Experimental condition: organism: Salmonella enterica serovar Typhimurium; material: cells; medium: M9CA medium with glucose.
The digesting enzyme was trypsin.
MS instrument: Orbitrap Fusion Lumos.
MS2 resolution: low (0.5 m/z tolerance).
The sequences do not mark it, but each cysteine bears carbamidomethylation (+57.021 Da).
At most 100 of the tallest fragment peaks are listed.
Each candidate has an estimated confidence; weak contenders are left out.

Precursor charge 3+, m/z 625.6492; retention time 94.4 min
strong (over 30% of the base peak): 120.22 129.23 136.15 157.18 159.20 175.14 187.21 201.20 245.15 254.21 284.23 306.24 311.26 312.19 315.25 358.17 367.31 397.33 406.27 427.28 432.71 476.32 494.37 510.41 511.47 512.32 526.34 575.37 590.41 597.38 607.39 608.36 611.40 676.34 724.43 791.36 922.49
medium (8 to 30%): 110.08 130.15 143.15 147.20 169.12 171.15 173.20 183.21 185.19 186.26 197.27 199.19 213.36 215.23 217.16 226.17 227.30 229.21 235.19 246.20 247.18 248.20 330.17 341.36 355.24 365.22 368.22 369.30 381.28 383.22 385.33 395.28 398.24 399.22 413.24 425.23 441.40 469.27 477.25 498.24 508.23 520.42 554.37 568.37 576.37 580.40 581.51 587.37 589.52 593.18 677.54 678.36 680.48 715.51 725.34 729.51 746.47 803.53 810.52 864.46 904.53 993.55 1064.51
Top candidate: [Delta:H(2)C(2)]-LNIPM[Oxidation]LSAAMDTVTEAR
Confidence in the match: probable, 85%
Modifications: an acetaldehyde adduct on the N-terminus and oxidation on M5 | Theoretical neutral mass: 1873.9278 Da | Explained intensity: 21% | Bonds covered: 13 of 16 | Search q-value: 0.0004 | Measured neutral mass: 1873.926 Da | Stretches of unproven order: L1-N2, P4-M5, T14-E15
Annotation: y1 = 175.14 | y2 = 246.20 | y4 = 476.32 | y5 = 575.37 | y6 = 676.34 | y7 = 791.36 | y8 = 922.49 | y9 = 993.55 | y10 = 1064.51 | b2 = 254.21 | b3 = 367.31 | b5 = 611.40 | b6 = 724.43 | y1-H2O = 157.18 | y2-NH3 = 229.21 | a2 = 226.17 | y4 isotope = 477.25